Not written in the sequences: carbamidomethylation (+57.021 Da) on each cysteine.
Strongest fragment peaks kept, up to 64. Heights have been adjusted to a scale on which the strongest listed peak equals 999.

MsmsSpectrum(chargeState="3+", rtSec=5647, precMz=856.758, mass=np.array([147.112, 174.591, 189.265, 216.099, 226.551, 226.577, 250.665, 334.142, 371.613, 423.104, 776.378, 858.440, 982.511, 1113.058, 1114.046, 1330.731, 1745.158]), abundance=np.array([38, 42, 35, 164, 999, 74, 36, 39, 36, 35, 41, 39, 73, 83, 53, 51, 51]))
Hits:
1. SQQPLSDAHFQSFIYQTLCGLK	60%
2. another sequence or form	40%
Peak labels: 147.11 y1, 216.10 b2, 982.51 y8, 1113.06 y19^2+

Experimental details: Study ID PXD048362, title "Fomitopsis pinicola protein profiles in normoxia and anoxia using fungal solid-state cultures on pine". Sample: Fomitopsis pinicola. The sample was digested using trypsin. Which instrument? Orbitrap Exploris 480.